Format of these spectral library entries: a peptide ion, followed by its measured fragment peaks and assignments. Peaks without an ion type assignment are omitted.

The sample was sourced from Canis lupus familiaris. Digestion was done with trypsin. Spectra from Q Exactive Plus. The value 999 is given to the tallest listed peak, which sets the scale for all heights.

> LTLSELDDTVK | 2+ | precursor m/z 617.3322
{86.097, 999} "imm(L/I)"
{102.055, 34} "imm(E)"
{147.113, 118} "y1"
{173.128, 63} "internal-LS-CO"
{187.144, 396} "a2"
{189.087, 24} "internal-SE-CO"
{201.124, 51} "internal-LS"
{215.139, 240} "b2"
{217.082, 64} "internal-SE"
{229.119, 19} "internal-LD"
{246.180, 38} "y2"
{310.211, 54} "b3-H2O"
{314.099, 24} "internal-DDT-H2O"
{330.166, 48} "internal-LSE"
{332.109, 23} "internal-DDT"
{344.148, 21} "internal-LDD"
{347.229, 70} "y3"
{445.195, 22} "internal-SELD"
{462.256, 70} "y4"
{473.188, 12} "internal-ELDD"
{577.283, 79} "y5"
{690.368, 105} "y6"
{819.409, 78} "y7"
{906.442, 249} "y8"
{1001.523, 15} "y9-H2O"
{1019.523, 141} "y9"
{1120.572, 45} "y10"
Certainty: 99%

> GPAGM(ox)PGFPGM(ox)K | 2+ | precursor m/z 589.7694
{84.081, 179} "imm(K-NH3)"
{120.081, 58} "imm(F)"
{127.087, 850} "a2"
{129.102, 268} "y1-H2O"
{141.102, 93} "internal-PA-CO"
{147.113, 214} "y1"
{155.081, 999} "b2"
{169.097, 68} "internal-PA"
{198.124, 94} "a3"
{205.064, 97} "internal-GM(ox)"
{226.119, 346} "b3"
{230.149, 70} "y2-CH4SO"
{255.145, 78} "a4"
{283.140, 127} "b4"
{287.170, 59} "y3-CH4SO"
{294.147, 85} "y2"
{302.117, 136} "internal-GM(ox)P"
{302.150, 83} "internal-PGF"
{351.169, 61} "y3"
{366.177, 739} "b5-CH4SO"
{373.151, 61} "internal-PAGM(ox)"
{375.187, 53} "y7²⁺"
{384.224, 885} "y4-CH4SO"
{448.222, 799} "y4"
{531.294, 85} "y5-CH4SO"
{557.772, 48} "parent-CH4SO²⁺"
{595.289, 80} "y5"
{652.311, 59} "y6"
{667.321, 127} "b8-CH4SO"
{685.367, 797} "y7-CH4SO"
{749.365, 558} "y7"
{832.401, 56} "y8-CH4SO"
{889.424, 132} "y9-CH4SO"
{953.428, 54} "y9"
{960.461, 112} "y10-CH4SO"
{1024.453, 51} "y10"
Certainty: 99%

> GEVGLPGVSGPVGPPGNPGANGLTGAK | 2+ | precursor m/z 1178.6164
{187.071, 119} "b2"
{254.148, 167} "internal-PGV"
{275.171, 107} "y3"
{286.140, 91} "b3"
{311.171, 80} "internal-GPVG"
{315.164, 47} "a4"
{341.183, 143} "internal-PGVS"
{343.161, 223} "b4"
{366.177, 65} "internal-PPGN"
{376.218, 164} "y4"
{398.204, 176} "internal-PGVSG"
{428.250, 248} "a5"
{456.243, 153} "b5"
{546.322, 85} "y6"
{625.829, 129} "y14²⁺"
{654.340, 53} "y15²⁺"
{660.367, 120} "y7"
{681.391, 123} "a8"
{709.389, 194} "b8"
{752.399, 81} "y17²⁺"
{780.910, 78} "y18²⁺"
{788.423, 49} "y9"
{885.479, 999} "y10"
{941.981, 66} "y22-H2O²⁺"
{942.491, 99} "y22-NH3²⁺"
{950.998, 788} "y22²⁺"
{999.509, 75} "y11"
{1049.556, 70} "b12"
{1056.542, 88} "y12"
{1106.569, 50} "b13"
{1153.592, 195} "y13"
{1232.622, 53} "y14-H2O"
{1250.649, 838} "y14"
{1307.668, 766} "y15"
{1406.724, 50} "y16"
{1503.795, 284} "y17"
{1560.823, 313} "y18"
{1630.804, 51} "y19-NH3"
{1647.843, 518} "y19"
{1803.924, 64} "y21"
{1900.993, 499} "y22"
Certainty: 99%

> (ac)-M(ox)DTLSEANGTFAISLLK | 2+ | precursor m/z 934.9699
{147.113, 94} "y1"
{162.058, 40} "a1"
{173.128, 35} "internal-LS-CO"
{189.087, 110} "internal-DT-CO"
{190.053, 999} "b1"
{201.123, 92} "internal-LS"
{217.082, 131} "internal-DT"
{241.081, 32} "b2-CH4SO"
{260.196, 138} "y2"
{305.080, 228} "b2"
{312.155, 70} "internal-DTL-H2O"
{314.205, 29} "internal-ISL"
{330.167, 43} "internal-DTL"
{342.129, 44} "b3-CH4SO"
{373.281, 38} "y3"
{378.133, 74} "a3"
{388.117, 842} "b3-H2O"
{406.128, 553} "b3"
{417.198, 29} "internal-DTLS"
{460.313, 485} "y4"
{491.219, 41} "a4"
{501.201, 388} "b4-H2O"
{519.213, 143} "b4"
{573.397, 113} "y5"
{606.242, 80} "b5"
{644.434, 121} "y6"
{717.272, 41} "b6-H2O"
{791.501, 88} "y7"
{806.327, 30} "b7"
{892.545, 40} "y8"
{949.570, 170} "y9"
{1063.615, 195} "y10"
{1134.653, 226} "y11"
{1263.692, 145} "y12"
{1332.706, 34} "y13-H2O"
{1350.728, 357} "y13"
{1463.809, 64} "y14"
Certainty: 99%